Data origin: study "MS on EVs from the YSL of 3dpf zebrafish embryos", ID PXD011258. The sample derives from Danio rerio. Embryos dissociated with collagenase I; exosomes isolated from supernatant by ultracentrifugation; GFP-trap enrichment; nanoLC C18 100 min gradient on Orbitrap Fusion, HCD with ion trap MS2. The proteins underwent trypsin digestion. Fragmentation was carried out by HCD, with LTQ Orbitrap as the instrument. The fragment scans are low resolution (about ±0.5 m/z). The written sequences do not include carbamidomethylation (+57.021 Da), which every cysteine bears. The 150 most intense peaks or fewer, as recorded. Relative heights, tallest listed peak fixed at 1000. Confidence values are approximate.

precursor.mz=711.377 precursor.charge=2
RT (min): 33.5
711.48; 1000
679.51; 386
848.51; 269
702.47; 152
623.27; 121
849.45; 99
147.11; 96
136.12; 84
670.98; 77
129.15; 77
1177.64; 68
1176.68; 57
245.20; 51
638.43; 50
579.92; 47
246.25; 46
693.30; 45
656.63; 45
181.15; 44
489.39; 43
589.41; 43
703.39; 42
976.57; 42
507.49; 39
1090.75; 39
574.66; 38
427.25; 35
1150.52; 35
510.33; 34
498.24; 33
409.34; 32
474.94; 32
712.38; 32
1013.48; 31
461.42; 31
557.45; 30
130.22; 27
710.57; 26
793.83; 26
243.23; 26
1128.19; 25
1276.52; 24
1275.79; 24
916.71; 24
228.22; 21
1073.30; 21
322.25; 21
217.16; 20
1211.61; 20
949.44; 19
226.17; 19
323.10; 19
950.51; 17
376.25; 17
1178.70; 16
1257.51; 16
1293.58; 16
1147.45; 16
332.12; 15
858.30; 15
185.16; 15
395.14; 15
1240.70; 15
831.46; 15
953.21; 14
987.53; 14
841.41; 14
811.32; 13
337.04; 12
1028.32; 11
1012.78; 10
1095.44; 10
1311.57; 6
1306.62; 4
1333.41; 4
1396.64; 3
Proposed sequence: M(+15.99)PSNKPLASAYVK
Posterior probability: 75%
Runners-up: MP(+15.99)SNKPLASAYVK - 25%
The site of the modification is ambiguous.
Species: Danio rerio; Observed mass: 1420.739 Da
Assigned peaks for the first candidate: y1-H2O (129.15), imm. Y (136.12), y1 (147.11), a2 (217.16), y2-H2O (228.22), b2 (245.20), b3 (332.12), y7^2 (376.25), y3 (409.34), b10^2 (507.49), b5-NH3 (557.45), y11^2 (589.41), y6 (638.43), p-H2O^2 (702.47), y8-NH3 (831.46), y8 (848.51), y8+i (849.45), y9 (976.57), b10 (1013.48), y10 (1090.75), b11 (1176.68), y11 (1177.64), y11+i (1178.70), b12 (1275.79)